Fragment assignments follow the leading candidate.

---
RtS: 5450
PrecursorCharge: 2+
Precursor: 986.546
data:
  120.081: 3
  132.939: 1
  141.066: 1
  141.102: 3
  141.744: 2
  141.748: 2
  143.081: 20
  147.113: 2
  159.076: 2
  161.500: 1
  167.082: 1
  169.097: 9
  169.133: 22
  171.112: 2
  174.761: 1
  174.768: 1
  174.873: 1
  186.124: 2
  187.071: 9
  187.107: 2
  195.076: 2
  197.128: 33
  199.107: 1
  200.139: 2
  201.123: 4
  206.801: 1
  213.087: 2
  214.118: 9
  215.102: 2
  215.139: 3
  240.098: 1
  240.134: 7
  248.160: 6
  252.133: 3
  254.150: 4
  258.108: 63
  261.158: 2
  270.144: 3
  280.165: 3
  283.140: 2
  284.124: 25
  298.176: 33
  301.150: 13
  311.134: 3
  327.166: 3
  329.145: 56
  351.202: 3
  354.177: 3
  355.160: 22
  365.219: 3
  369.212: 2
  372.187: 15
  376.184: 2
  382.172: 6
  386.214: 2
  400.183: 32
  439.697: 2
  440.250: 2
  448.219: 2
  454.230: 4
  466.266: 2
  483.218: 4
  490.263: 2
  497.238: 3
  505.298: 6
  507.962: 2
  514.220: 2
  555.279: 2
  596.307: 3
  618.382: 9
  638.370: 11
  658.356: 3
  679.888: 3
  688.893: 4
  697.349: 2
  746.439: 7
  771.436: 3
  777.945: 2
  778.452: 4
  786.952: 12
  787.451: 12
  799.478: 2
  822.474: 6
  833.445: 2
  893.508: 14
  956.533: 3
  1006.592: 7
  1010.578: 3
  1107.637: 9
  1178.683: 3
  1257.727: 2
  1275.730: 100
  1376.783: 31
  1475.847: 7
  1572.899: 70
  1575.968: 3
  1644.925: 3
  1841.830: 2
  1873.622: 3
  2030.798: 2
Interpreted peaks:
  147.113 y1
  248.160 y2
  505.298 y5
  618.382 y6
  746.439 y7
  893.508 y8
  1006.592 y9
  1107.637 y10
  1178.683 y11
  1275.730 y12
  638.370 y12++
  1376.783 y13
  688.893 y13++
  1475.847 y14
  1572.899 y15
  786.952 y15++
  822.474 y16++
  143.081 b2
  258.108 b3
  329.145 b4
  400.183 b5
  497.238 b6
  596.307 b7
  697.349 b8
  1257.727 y12-H2O
  679.888 y13-H2O++
  777.945 y15-H2O++
  240.098 b3-H2O
  311.134 b4-H2O
  382.172 b5-H2O
  301.150 a4
  372.187 a5
  141.102 AP-CO internal
  159.076 AD-CO internal
  169.097 AP internal
  169.133 PV-CO internal
  171.112 IG internal
  187.071 AD internal
  197.128 PV internal
  199.107 TP internal
  201.123 VT internal
  215.139 TL internal
  240.134 AAP internal
  252.133 TPA-H2O internal
  261.158 LF internal
  270.144 TPA internal
  280.165 PVT-H2O internal
  298.176 PVT internal
  355.160 DAAP internal
  369.212 APVT internal
  466.266 PVTPA internal
  490.263 TLFQ internal
  658.356 PATLFQ internal
  120.081 immonium F
  778.452 y15-H2O++ 13C
  787.451 y15++ 13C
Shortlist:
1. AADAAPVTPATLFQIGSITK, very strong, 99%
Molecular formula: C89H146N22O28
Calculated mass: 1971.0677 Da
Intensity explained: 85%
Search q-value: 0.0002
From protein: Beta-lactamase-related domain-containing protein (THSYN_27055, A0A2K8UFB4)
Location: 77-96
Taxon: Candidatus Thiodictyon
Measured neutral mass: 1971.077 Da
Stretches of unproven order: G16-I18

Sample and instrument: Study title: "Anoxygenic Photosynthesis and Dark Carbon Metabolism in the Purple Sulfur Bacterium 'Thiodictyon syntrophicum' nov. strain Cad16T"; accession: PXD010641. The specimen is from Candidatus Thiodictyon syntrophicum str. Cad16. The sample: strain: Cad16T; genome: GCA_002813775.1; material: cells from in situ dialysis bag culture; medium: autotrophic Pfennig's medium II; setting: Lake Cadagno chemocline, in situ. The protease used was trypsin. Mass spectrometer Q Exactive, fragmentation HCD.